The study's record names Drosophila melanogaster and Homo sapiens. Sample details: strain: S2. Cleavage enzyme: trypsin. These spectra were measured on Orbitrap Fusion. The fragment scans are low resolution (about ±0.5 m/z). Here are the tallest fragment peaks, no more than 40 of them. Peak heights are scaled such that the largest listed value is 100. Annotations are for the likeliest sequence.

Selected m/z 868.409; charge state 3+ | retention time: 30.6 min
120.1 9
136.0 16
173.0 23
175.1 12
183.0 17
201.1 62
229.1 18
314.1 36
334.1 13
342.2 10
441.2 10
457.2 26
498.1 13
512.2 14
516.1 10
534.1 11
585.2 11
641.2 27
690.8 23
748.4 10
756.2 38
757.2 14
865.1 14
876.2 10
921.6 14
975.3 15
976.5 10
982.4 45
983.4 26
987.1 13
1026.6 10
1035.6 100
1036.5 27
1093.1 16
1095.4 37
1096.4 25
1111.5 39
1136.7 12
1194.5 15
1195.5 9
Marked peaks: Imm-Y = 136.0 | a2 = 173.0 | y1 = 175.1 | b2-H2O = 183.0 | b2 = 201.1 | b3-H2O = 314.1 | y3 = 441.2 | y4 = 512.2 | b5-H2O = 516.1 | b5 = 534.1 | y5 = 641.2 | y17(3+) = 690.8 | y6 = 756.2 | y6 M+1 = 757.2 | y14(2+) = 865.1 | y15(2+) = 921.6 | y8 = 982.4 | y8 M+1 = 983.4 | y16(2+) = 987.1 | y17-H2O(2+) = 1026.6 | y17(2+) = 1035.6 | y18(2+) = 1093.1 | y9 = 1095.4 | y9 M+1 = 1096.4 | y19(2+) = 1136.7 | y10 = 1194.5 | y10 M+1 = 1195.5
Potential peptides:
1. EAMSDPMLDQYQVILLDEAHER	secure, 99%
Formula: C111H175N29O39S2
Calculated mass: 2602.2043 Da